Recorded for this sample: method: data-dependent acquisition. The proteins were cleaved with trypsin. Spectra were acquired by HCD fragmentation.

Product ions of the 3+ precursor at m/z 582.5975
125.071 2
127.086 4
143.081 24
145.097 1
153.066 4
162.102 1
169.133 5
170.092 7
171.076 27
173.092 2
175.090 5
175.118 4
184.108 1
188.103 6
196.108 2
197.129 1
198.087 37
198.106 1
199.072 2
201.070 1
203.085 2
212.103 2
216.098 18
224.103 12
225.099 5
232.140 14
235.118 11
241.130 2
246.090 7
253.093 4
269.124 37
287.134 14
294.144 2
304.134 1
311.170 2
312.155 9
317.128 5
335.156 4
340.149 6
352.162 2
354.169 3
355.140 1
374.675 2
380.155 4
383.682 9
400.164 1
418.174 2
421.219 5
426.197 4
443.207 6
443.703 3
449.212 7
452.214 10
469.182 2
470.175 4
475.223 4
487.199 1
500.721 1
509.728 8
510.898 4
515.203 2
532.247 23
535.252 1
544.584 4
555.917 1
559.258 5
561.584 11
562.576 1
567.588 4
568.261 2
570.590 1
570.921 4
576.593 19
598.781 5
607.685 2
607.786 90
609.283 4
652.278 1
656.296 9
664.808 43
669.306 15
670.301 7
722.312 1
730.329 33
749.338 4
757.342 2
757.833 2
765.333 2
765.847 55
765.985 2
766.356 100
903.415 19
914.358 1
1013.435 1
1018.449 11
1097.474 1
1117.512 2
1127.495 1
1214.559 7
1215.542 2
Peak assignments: y1 +R 175.118 | y2 +G 232.140 | y5 +GGE 475.223 | y6 +G 532.247 | y7 +H 669.306 | y7²⁺ 335.156 | y8 +P 766.356 | y8²⁺ 383.682 | y9 +H 903.415 | y9²⁺ 452.214 | y10 +D 1018.449 | y10²⁺ 509.728 | y11 +V 1117.512 | y11²⁺ 559.258 | y12²⁺ +P 607.786 | y13²⁺ +N 664.808 | y14²⁺ +M 730.329 | y15²⁺ +A 765.847 | y15³⁺ 510.898 | y16³⁺ +T 544.584 | b2 +(+57.02)-GT 216.098 | b3 +A 287.134 | b4 +M 418.174 | b15²⁺ 757.833 | y7-NH3 652.278 | y8-NH3 749.338 | y8-H2O²⁺ 374.675 | y9-H2O²⁺ 443.207 | y9-NH3²⁺ 443.703 | y10-H2O²⁺ 500.721 | y12-H2O²⁺ 598.781 | y13-NH3²⁺ 656.296 | y15-NH3²⁺ 757.342 | b2-H2O 198.087 | b3-H2O 269.124 | b4-H2O 400.164 | a2 188.103 | p-H2O³⁺ 576.593 | internal TA-CO 145.097 | internal PV-CO 169.133 | internal TA 173.092 | internal AM-CO 175.090 | internal NP-CO 184.108 | internal PV 197.129 | internal AM 203.085 | internal NP 212.103 | internal DH-CO 225.099 | internal HP 235.118 | internal MN 246.090 | internal DH 253.093 | internal TAM 304.134 | internal NPV 311.170 | internal PVD 312.155 | internal AMN 317.128 | internal VDH 352.162 | internal NPVD 426.197 | internal PVDH 449.212
Matches:
#1 (+57.02)-GTAMNPVDHPHGGGEGR, moderate